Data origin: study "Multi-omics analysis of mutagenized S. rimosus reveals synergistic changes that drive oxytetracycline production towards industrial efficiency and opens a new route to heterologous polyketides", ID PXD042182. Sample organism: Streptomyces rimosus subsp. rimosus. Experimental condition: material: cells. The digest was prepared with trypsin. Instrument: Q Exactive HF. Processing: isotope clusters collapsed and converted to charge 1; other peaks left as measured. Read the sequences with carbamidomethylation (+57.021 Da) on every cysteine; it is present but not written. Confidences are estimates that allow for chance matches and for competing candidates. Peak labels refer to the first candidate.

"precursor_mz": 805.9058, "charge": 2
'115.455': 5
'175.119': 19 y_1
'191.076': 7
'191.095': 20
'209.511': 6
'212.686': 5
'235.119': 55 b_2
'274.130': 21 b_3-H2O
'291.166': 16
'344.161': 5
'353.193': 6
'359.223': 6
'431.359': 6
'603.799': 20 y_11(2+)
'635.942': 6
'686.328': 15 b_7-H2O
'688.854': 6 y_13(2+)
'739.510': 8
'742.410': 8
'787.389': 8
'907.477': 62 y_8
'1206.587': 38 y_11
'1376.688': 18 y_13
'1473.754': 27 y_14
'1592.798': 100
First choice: HPGLPSDPAHEQAVR
ID confidence: 90%
Formula: C69H107N23O22; Calculated monoisotopic mass: 1609.7961 Da; Intensity explained: 57%; Cleavages seen: 5 of 14; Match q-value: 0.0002; Protein's organism: Streptomyces rimosus; Precursor neutral mass: 1609.797 Da; Order not shown by the fragments: G3-L4, P5-D7, P8-V14